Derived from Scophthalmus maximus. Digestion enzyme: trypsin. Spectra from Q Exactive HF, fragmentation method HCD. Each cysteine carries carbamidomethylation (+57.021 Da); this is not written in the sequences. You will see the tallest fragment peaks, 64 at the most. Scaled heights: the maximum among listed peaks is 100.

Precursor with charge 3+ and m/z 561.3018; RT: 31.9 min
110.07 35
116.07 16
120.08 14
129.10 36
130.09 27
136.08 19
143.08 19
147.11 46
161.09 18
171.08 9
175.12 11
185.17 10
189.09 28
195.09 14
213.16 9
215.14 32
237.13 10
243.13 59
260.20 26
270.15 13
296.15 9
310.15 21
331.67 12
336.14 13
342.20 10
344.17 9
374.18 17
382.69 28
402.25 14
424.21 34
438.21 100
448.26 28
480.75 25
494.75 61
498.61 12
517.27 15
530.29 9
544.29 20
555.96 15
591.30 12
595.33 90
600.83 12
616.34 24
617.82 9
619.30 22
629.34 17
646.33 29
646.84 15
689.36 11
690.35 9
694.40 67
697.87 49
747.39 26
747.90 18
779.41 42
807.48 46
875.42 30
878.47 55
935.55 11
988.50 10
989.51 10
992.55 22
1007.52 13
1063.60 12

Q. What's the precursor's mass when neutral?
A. 1680.884 Da; that is (m/z − 1.00728) times 3.

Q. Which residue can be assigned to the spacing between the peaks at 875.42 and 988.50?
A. A residue mass of 113.08, that of leucine or isoleucine (L/I), matches the observed gap of 113.08.

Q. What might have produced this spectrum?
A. STVHGHAGQLVFGMLK
Conf.: 0.99
Close rivals: none

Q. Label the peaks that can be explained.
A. 110.07 (Imm-H) | 120.08 (Imm-F) | 129.10 (y1-H2O) | 130.09 (y1-NH3) | 147.11 (y1) | 161.09 (a2) | 171.08 (b2-H2O) | 185.17 (int(LV-CO)) | 189.09 (b2) | 195.09 (int(HG)) | 213.16 (int(LV)) | 237.13 (int(VH)) | 260.20 (y2) | 270.15 (b3-H2O) | 310.15 (b6 2+) | 336.14 (int(FGM)) | 374.18 (b8 2+) | 438.21 (b9 2+) | 448.26 (y4) | 494.75 (b10 2+) | 498.61 (y14 3+) | 544.29 (b11 2+) | 591.30 (a6) | 595.33 (y5) | 600.83 (y11 2+) | 617.82 (b12 2+) | 619.30 (b6) | 629.34 (y12 2+) | 646.33 (b13 2+) | 689.36 (y13-NH3 2+) | 694.40 (y6) | 697.87 (y13 2+) | 807.48 (y7) | 875.42 (b9) | 935.55 (y8) | 988.50 (b10) | 992.55 (y9) | 1063.60 (y10)
Likely interfering peptide: IEVYVDGGIR (2+, m/z 560.80): 175.12 (y1) | 243.13 (b2) | 342.20 (b3) | 402.25 (y4) | 517.27 (y5) | 616.34 (y6) | 779.41 (y7) | 878.47 (y8)